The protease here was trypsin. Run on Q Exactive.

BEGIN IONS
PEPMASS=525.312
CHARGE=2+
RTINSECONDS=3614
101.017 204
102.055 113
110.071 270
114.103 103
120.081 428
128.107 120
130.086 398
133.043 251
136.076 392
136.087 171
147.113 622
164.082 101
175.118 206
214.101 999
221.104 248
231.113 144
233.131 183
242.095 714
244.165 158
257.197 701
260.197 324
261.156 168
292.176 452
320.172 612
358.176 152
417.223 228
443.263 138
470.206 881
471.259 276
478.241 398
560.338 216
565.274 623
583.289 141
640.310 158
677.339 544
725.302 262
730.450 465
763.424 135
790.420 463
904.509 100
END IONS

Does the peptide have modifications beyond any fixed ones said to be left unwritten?
Yes; an acetaldehyde adduct on the N-terminus.

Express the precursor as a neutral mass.
It is 1048.609 Da, since (m/z − 1.00728) × 2 gives that value.

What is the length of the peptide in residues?
The peptide has 9 residues.

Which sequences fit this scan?
[Delta:H(2)C(2)]-HGVPPYLLK
Match confidence: very likely
Competing matches: none

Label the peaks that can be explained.
147.113 [y1+]; 320.172 [b3+]; 677.339 [b6+]; 730.450 [y6+]; 790.420 [b7+]; 292.176 [a3+]; 130.086 [y1-NH3+]; 136.076 [immonium Y]; 260.197 [y2+]; 471.259 [PPYL internal]; 110.071 [immonium H]; 221.104 [b2+]; 417.223 [b4+]; 136.087 [a1+]; 358.176 [PPY internal]; 164.082 [b1+]

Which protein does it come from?
Cytosol aminopeptidase (S-Lap8, Q7K5K9), residues 505 to 513.

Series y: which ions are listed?
y1, y2 and y6.

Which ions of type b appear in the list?
b1, b2, b3, b4, b6 and b7.